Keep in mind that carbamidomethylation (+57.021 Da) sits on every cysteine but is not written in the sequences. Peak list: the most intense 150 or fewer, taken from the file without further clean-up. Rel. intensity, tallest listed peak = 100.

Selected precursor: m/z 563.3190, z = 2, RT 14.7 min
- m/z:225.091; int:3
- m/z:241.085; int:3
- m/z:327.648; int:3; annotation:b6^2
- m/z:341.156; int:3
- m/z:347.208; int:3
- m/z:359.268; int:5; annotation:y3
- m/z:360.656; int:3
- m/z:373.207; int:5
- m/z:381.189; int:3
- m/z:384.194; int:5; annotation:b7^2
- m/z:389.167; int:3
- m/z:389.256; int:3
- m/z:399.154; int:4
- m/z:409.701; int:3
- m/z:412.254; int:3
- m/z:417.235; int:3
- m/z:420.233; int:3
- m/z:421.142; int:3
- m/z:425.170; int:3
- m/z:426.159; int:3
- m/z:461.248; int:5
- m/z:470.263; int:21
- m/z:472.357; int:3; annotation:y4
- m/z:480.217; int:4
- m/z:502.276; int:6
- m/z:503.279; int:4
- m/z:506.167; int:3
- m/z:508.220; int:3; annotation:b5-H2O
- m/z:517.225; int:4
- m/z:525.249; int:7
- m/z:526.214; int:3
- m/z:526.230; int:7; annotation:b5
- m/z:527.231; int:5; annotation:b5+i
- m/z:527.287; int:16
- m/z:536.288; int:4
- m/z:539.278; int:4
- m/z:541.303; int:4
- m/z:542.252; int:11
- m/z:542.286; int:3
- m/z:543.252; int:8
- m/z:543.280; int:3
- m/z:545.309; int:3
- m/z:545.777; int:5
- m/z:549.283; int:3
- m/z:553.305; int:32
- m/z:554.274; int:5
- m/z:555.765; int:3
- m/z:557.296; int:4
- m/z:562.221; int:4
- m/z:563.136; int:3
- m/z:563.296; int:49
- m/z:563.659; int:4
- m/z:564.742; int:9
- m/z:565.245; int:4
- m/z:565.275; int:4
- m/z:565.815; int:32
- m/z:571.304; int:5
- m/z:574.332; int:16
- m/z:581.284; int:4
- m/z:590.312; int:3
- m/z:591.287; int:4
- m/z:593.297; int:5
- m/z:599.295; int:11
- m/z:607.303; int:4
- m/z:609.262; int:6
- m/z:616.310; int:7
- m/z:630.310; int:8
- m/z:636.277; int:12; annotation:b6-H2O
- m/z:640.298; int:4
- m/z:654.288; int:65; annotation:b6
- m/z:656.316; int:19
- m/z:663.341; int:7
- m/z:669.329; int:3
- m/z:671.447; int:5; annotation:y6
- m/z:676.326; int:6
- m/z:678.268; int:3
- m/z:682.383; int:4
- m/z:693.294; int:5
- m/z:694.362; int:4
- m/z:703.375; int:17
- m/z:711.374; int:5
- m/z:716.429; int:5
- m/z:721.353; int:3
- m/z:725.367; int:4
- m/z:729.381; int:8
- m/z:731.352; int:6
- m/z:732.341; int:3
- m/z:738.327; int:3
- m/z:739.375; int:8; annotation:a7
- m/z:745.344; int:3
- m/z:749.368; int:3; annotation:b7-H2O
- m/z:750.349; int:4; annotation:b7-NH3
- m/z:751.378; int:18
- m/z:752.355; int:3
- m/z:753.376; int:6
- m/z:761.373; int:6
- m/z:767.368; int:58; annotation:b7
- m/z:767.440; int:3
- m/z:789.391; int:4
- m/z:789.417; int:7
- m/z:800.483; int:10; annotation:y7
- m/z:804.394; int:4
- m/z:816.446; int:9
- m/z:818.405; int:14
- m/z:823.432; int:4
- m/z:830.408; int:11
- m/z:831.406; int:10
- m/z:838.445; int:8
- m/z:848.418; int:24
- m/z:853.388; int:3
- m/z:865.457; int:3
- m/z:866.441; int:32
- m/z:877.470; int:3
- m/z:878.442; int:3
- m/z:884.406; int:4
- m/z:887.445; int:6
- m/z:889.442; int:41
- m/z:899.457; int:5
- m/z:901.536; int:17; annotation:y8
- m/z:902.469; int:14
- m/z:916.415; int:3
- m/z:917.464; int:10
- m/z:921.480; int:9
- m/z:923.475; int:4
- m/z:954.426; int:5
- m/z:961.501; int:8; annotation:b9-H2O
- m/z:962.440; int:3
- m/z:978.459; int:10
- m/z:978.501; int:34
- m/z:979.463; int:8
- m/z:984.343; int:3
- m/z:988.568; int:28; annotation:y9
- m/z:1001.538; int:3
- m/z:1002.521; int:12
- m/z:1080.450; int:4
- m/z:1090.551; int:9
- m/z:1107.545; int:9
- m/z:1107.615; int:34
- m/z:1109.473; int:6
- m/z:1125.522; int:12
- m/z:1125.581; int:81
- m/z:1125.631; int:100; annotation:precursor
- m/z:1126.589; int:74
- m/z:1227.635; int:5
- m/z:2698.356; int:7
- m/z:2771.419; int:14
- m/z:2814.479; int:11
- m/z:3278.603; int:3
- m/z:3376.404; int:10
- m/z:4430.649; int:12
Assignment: HSTEAQIIVK (highly likely); HSTEAQIVIK (less likely)
Mods: none; Chemical formula: C49H84N14O16; Monoisotopic mass: 1124.6190 Da; Share of listed intensity explained: 24%; Cleavages seen: 7 of 9; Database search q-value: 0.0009; From protein: U3 small nucleolar RNA-associated protein 13 C-terminal domain-containing protein (XAT740_LOCUS12015, A0A814F3N3); Position in protein: 786-795; Observed mass: 1124.623 Da; Order taken from the database: I8-K10
Likely also present: FGGLSHGPPEK [z=2] - y3 at 373.21 | y4 at 470.26 | y5 at 527.29 | b6 at 599.30 | b7 at 656.32 | y7 at 751.38 | b8 at 753.38 | y9 at 921.48 | y10 at 978.50 | b10 at 979.46

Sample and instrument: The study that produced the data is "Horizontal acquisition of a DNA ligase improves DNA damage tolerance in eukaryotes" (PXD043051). The specimen is from Adineta vaga. Proteins were proteolysed with trypsin. Instrument for these spectra: timsTOF Pro.